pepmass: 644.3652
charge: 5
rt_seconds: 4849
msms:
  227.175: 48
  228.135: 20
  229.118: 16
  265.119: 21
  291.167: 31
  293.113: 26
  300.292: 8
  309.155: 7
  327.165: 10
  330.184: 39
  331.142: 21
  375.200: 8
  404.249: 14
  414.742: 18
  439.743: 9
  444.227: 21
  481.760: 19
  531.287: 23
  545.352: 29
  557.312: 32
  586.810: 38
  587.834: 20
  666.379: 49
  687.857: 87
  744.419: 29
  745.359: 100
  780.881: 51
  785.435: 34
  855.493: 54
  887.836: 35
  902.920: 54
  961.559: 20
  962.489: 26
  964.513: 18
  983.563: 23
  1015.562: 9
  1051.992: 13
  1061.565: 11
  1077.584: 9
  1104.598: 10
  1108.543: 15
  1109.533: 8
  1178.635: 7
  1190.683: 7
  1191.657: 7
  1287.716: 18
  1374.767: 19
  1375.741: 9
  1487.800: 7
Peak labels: y3+ +GSK (291.17), y4+ +I (404.25), y9+ (961.56), y12+ +PTQ (1287.72), y14++ +LS (744.42), y21+++ (785.44), y23+++ +PL (855.49), y24+++ +P (887.84), b2+ +LL (227.18), b3+ +C (330.18), b5+ +IN (557.31), y27-NH3++ (1487.80), NPP internal (309.16), PTQ internal (327.17), CIN internal (331.14), LCIN internal (444.23)
Proposed peptide: LLCINPPLFEIHQVLLSPTQHHVALIGSK
Confidence: fairly high, 90%
Lower-ranked matches: none
Mods: none; Monoisotopic mass: 3216.7845 Da; Precursor error: +1.6 ppm; Share of listed intensity explained: 35%; Backbone bonds with an ion: 10 of 28; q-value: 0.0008; Precursor neutral mass: 3216.790 Da

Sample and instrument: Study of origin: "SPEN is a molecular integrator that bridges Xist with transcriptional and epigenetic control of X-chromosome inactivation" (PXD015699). The sample under study is from Mus musculus. Sample conditions: material: nuclear extract; extract: GFP-trap immunoprecipitate. enzyme=trypsin. The measurements used Q Exactive HF-X as the mass spectrometer and HCD for fragmentation.